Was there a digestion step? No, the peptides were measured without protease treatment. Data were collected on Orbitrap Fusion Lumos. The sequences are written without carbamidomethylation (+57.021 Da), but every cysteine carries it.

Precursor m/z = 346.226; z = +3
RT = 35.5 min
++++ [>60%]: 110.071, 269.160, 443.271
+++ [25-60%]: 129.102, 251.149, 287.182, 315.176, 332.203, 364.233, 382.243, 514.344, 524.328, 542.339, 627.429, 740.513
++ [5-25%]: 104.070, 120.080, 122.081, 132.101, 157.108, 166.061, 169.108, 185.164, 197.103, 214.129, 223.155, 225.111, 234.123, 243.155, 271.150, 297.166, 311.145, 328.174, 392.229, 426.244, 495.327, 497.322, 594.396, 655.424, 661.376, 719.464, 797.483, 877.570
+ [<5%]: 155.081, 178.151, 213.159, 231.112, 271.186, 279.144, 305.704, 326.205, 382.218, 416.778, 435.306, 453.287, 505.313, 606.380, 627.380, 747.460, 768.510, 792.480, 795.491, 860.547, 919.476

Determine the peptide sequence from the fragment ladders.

Precursor m/z 346.226 at 3+ works out to 1035.656 Da neutral mass.

y fragments, read from the C-terminus, starting with one water and one proton (19.018):
y1 132.101: +113.083 = L/I
y2 269.160: +137.059 = H
y3 382.243: +113.083 = L/I
y4 495.327: +113.084 = L/I
y5 594.396: +99.069 = V
From the last y ion to the intact peptide (MH+): 442.27 = residues not identified by this step

The b ladder begins at 1.007 (a proton) and is read from the N-terminus:
b2 214.129: +213.122 = maybe G + R, or N + V; order not shown
b3 315.176: +101.047 = T
b4 443.271: +128.095 = K
b5 542.339: +99.068 = V
b6 655.424: +113.085 = L/I
b7 768.510: +113.086 = L/I
Going from the last b ion to the whole peptide (MH+ minus water): 250.14 = maybe H + L/I; order not shown

From these steps alone: (213.122 Da)TKVLLHL. I and L are not distinguished.

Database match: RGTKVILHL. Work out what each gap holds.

213.122: RG, 213.123 by calculation
Its calculated mass is 1035.655 Da, and the precursor gives 1035.656.

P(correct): 99%
Peak annotations:
y1 +L: 132.101
y2 +H: 269.160
y3 +L: 382.243
y4 +I: 495.327
y5 +V: 594.396
b2 +RG: 214.129
b3 +T: 315.176
b4 +K: 443.271
b5 +V: 542.339
b6 +I: 655.424
b7 +L: 768.510
b8++ +H: 453.287
y2-H2O: 251.149
y3-H2O: 364.233
b2-NH3: 197.103
b3-H2O: 297.166
b4-NH3: 426.244
b5-H2O: 524.328
a3: 287.182
a5: 514.344
a6: 627.429
a7: 740.513
internal-VI-CO: 185.164
internal-VI: 213.159
immonium H: 110.071